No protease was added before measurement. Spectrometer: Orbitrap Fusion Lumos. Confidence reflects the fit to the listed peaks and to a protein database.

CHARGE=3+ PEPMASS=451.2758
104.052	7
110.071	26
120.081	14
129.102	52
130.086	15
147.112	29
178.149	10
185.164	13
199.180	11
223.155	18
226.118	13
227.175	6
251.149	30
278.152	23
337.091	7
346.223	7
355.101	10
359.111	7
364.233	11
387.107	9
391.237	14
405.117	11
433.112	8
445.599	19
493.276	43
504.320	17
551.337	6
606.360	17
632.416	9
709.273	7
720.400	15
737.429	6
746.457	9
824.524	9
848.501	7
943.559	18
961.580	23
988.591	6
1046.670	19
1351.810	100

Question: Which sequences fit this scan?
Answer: HLLELNKLIMK 99%

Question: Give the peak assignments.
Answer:
m/z 104.05: Imm-M
m/z 110.07: Imm-H
m/z 129.10: y1-H2O
m/z 130.09: y1-NH3
m/z 147.11: y1
m/z 199.18: internal LL-CO
m/z 223.16: a2
m/z 227.18: internal LL
m/z 251.15: b2
m/z 278.15: y2
m/z 346.22: b3-H2O
m/z 364.23: b3
m/z 391.24: y3
m/z 445.60: prec-NH3³⁺
m/z 493.28: b4
m/z 504.32: y4
m/z 551.34: y9²⁺
m/z 606.36: b5
m/z 632.42: y5
m/z 720.40: b6
m/z 746.46: y6
m/z 848.50: b7
m/z 961.58: b8
m/z 988.59: y8
m/z 1351.81: prec

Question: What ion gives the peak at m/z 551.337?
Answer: The signal at m/z 551.337 is annotated y9²⁺: the last 9 residues (LELNKLIMK), charge 2+.

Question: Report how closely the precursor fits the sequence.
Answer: The calculated m/z comes out at 451.2759, for an error of -0.1 ppm.

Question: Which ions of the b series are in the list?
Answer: b2, b3, b4, b5, b6, b7 and b8.

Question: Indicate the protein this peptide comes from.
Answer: Centromere protein H (CENPH, Q9H3R5), residues 132 to 142.